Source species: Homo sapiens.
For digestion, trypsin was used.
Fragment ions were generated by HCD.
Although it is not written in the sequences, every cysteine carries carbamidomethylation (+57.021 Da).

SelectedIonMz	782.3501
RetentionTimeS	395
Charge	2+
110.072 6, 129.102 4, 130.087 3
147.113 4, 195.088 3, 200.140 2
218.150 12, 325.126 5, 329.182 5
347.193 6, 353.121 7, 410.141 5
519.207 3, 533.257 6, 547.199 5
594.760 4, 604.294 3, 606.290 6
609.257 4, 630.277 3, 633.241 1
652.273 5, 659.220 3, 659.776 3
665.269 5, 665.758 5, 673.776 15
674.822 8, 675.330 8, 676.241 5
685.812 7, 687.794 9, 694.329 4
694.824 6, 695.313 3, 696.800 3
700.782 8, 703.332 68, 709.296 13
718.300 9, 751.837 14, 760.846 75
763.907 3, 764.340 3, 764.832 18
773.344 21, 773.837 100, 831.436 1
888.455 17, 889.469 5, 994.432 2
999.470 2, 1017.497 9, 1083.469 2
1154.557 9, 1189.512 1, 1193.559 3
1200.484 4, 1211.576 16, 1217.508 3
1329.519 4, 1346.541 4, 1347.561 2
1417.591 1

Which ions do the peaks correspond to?
110.072 [imm(H)] | 129.102 [y1-H2O] | 130.087 [y1-NH3] | 147.113 [y1] | 195.088 [int. GH] | 200.140 [y2-H2O] | 218.150 [y2] | 325.126 [a3] | 329.182 [y3-H2O] | 347.193 [y3] | 353.121 [b3] | 410.141 [b4] | 519.207 [a5] | 533.257 [y5] | 547.199 [b5] | 604.294 [y6] | 606.290 [y12^2+] | 609.257 [b12^2+] | 665.269 [b13-NH3^2+] | 673.776 [b13^2+] | 674.822 [y13^2+] | 675.330 [y7] | 676.241 [b6] | 694.329 [y14-H2O^2+] | 694.824 [y14-NH3^2+] | 700.782 [b14-NH3^2+] | 703.332 [y14^2+] | 709.296 [b14^2+] | 773.344 [prec-H2O^2+] | 773.837 [prec-NH3^2+] | 831.436 [y8] | 888.455 [y9] | 1017.497 [y10] | 1154.557 [y11] | 1189.512 [a12] | 1193.559 [y12-H2O] | 1200.484 [b12-NH3] | 1211.576 [y12] | 1217.508 [b12] | 1329.519 [b13-NH3] | 1346.541 [b13] | 1417.591 [b14]

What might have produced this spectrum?
[Carbamyl]-DGHGHEGRAAGEEAK (prob. 99%)